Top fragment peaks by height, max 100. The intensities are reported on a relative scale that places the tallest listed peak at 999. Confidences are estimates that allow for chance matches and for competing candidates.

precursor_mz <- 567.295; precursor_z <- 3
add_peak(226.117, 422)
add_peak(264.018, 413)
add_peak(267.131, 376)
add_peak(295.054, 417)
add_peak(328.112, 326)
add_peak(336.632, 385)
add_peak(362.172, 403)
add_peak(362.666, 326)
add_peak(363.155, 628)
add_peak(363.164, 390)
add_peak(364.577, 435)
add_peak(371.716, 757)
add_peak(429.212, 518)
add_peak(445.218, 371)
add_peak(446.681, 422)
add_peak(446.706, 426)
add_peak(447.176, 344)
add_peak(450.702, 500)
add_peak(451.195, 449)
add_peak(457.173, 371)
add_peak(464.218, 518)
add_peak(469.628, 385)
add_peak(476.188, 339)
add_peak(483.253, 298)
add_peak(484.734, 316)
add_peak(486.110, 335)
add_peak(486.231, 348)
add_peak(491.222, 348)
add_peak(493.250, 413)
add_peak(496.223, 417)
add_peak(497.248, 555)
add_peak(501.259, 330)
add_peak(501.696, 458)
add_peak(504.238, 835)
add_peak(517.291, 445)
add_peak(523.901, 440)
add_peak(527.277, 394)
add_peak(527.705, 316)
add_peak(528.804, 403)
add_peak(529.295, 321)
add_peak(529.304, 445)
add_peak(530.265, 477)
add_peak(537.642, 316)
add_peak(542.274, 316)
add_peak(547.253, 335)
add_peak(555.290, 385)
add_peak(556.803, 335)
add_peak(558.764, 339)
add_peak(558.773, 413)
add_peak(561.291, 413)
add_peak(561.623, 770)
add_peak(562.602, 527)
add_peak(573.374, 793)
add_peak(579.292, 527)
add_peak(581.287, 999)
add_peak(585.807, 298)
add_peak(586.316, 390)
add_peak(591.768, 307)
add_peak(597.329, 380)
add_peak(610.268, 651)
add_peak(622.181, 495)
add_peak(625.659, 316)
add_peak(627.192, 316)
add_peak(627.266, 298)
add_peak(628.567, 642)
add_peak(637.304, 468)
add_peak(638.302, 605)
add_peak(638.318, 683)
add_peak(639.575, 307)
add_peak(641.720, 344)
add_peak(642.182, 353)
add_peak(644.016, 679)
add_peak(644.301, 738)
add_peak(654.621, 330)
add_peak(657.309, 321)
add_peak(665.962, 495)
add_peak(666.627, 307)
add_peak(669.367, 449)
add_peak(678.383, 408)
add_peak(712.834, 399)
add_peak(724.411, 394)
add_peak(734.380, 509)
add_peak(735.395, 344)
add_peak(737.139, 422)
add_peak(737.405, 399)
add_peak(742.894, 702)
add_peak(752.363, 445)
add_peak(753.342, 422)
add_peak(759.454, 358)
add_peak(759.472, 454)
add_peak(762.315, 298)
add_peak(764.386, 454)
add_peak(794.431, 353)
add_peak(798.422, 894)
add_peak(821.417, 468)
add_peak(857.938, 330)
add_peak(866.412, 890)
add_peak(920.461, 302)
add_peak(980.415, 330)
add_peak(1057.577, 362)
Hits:
1. NTEGKNPAEWAKNLK	very likely, 90%
Chemical formula: C74H118N22O24; Calculated monoisotopic mass: 1698.8689 Da; Explained intensity: 20%; Bond coverage: 6 of 14; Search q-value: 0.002; Precursor neutral mass: 1698.863 Da
What each peak is: b3-NH3 at 328.112; b7-H2O(2+) at 362.172; b7-NH3(2+) at 362.666; y6-NH3(2+) at 371.716; y9(2+) at 528.804; y9(2+) isotope at 529.304; b5 at 530.265; prec-H2O(3+) at 561.291; prec-NH3(3+) at 561.623; y5 at 573.374; y10(2+) at 585.807; b6-NH3 at 627.266; b6 at 644.301; y12-H2O(2+) at 669.367; y12(2+) at 678.383; y13-NH3(2+) at 734.380; y13(2+) at 742.894; y6 at 759.454

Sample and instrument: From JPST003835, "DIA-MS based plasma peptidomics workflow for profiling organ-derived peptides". organism=Mus musculus. Experimental condition: material: kidney; extract: endogenous peptide extract. These peptides were analyzed without prior protease digestion. MS used: timsTOF HT.